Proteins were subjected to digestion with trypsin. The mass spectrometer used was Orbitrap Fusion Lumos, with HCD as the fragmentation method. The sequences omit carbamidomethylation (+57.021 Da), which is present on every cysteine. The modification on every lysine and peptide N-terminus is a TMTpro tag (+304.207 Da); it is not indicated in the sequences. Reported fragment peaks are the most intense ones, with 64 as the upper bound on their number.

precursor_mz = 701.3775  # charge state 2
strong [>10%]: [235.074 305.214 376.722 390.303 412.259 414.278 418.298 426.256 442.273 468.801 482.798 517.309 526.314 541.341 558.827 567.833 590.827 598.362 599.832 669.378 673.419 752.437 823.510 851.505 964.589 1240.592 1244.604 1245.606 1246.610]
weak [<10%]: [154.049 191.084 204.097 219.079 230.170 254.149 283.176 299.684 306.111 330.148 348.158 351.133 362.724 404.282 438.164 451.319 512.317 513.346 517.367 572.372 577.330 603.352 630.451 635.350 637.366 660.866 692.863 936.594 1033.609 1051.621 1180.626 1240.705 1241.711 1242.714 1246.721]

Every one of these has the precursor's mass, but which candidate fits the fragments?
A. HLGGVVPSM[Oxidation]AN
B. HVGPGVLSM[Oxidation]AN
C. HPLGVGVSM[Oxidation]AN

B, that is, HVGPGVLSM[Oxidation]AN.

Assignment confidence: near certain
Annotation: 191.084 internal M[Oxidation]A-CO | 204.097 y2 | 219.079 internal M[Oxidation]A | 235.074 internal SM[Oxidation] | 254.149 internal VGP | 305.214 tag ion | 306.111 internal SM[Oxidation]A | 330.148 internal LSM[Oxidation]-H2O | 348.158 internal LSM[Oxidation] | 351.133 y3 | 376.722 b5^2 | 414.278 a1 | 426.256 b6^2 | 438.164 y4 | 442.273 b1 | 482.798 b7^2 | 513.346 a2 | 517.309 b8-H2O^2 | 526.314 b8^2 | 541.341 b2 | 590.827 b9-H2O^2 | 598.362 b3 | 599.832 b9^2 | 635.350 b10^2 | 669.378 p-CH4SO^2 | 692.863 p-NH3^2 | 752.437 b5 | 823.510 a6 | 851.505 b6 | 936.594 a7 | 964.589 b7 | 1033.609 b8-H2O | 1051.621 b8